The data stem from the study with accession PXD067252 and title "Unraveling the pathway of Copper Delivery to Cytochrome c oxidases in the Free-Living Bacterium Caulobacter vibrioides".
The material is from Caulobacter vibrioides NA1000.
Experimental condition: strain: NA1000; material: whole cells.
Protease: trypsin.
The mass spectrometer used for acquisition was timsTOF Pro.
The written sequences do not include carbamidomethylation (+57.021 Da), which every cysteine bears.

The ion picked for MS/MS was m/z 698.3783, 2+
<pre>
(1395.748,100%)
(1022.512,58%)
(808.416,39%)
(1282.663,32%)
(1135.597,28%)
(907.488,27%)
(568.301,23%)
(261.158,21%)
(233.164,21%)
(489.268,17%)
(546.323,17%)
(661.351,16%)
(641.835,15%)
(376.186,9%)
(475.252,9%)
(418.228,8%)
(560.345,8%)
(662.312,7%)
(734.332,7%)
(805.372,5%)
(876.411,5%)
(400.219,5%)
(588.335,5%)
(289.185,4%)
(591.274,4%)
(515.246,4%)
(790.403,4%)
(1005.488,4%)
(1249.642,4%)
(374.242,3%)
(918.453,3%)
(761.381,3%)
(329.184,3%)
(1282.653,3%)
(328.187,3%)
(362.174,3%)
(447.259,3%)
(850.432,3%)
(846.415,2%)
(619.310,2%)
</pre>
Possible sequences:
1. LFIDVFDKEAAK | near certain, 99%
Chemical formula: C66H102N14O19 | Backbone bonds with an ion: 10 of 11 | From protein: GMP synthase [glutamine-hydrolyzing] (guaA, B8GVI7) | Protein positions: 309-320 | Neutral mass: 1394.742 Da | Order not shown by the fragments: none
Matched peaks:
y3+	289.185
y4+	418.228
y5+	546.323
y6+	661.351
y7+	808.416
y8+	907.488
y9+	1022.512
y10+	1135.597
y10++	568.301
y11+	1282.663
y11++	641.835
b2+	261.158
b3+	374.242
b4+	489.268
b5+	588.335
b7+	850.432
b11+	1249.642
y4-H2O+	400.219
y7-H2O+	790.403
y9-NH3+	1005.488
a2+	233.164
a5+	560.345
parent+	1395.748
internal IDV	328.187
internal FID	376.186
internal FIDV	475.252